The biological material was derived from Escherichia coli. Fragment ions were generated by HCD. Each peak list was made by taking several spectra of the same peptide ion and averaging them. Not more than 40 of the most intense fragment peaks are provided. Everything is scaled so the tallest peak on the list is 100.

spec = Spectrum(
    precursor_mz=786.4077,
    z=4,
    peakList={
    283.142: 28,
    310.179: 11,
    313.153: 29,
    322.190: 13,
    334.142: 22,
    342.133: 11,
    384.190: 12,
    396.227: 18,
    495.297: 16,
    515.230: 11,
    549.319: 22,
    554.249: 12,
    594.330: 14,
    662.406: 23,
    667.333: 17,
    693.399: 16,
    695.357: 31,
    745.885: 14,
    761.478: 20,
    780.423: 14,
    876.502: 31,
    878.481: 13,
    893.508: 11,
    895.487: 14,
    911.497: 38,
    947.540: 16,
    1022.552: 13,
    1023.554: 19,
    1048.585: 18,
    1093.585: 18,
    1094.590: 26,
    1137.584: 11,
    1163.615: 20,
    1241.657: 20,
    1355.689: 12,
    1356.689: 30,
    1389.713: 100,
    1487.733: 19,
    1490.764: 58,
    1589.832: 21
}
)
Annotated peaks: int(PNA) 283.142; int(TPN) 313.153; y2 322.190; int(PED) 342.133; int(TPNA) 384.190; int(PNAL) 396.227; b5 495.297; y4 549.319; y5 662.406; y12^2+ 695.357; y13^2+ 745.885; y6 761.478; y7 876.502; y16-H2O^2+ 878.481; y8 947.540; y9 1048.585; b12-CH4SO 1094.590; y10 1163.615; y12 1389.713; y13 1490.764; y14 1589.832
Ranking:
#1 PALVNAGM(ox)TSVTPNALVTPEDTADVLNIFR - fairly high
PTMs: oxidation on M8; Elemental formula: C137H224N36O46S; Theoretical neutral mass: 3141.6016 Da; Share of listed intensity explained: 63%; Backbone bonds with an ion: 12 of 29; Protein's organism: Escherichia coli